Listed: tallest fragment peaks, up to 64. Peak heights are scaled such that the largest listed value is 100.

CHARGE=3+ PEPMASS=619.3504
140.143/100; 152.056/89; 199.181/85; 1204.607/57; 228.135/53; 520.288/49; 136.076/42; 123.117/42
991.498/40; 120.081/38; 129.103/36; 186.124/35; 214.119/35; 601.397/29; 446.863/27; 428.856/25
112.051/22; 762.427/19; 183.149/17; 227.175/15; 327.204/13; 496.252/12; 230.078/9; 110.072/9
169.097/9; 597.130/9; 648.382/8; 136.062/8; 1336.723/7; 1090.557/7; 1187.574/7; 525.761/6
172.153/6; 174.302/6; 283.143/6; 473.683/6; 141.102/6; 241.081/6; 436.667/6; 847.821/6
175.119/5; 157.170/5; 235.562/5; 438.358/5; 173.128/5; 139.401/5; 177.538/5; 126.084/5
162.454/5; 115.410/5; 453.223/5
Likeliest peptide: LIINVVNVNDNKPTFR [0.99]
Mods: none | Precursor mass error: -1.2 ppm | Intensity explained: 33% | Cleavages seen: 8 of 15 | Observed mass: 1855.029 Da | Residues whose order the peaks leave open: I3-V6, N9-D10, P13-F15
Labelled peaks: {"imm(F)": 120.08, "y1": 175.12, "a2": 199.18, "b2": 227.18, "internal-INV": 327.20, "y8 2+": 496.25, "y4": 520.29, "y5": 648.38, "y6": 762.43, "y8": 991.50, "y9": 1090.56, "y10-NH3": 1187.57, "y10": 1204.61}

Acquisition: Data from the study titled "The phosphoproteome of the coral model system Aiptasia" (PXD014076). Sample organism: Exaiptasia diaphana. Sample conditions: material: whole anemones; extract: TiO2 phosphopeptide enrichment after high pH fractionation. The sample was digested using trypsin. Peaks come from MaxQuant's processed lists, in which most multiply charged fragments are given as 1+.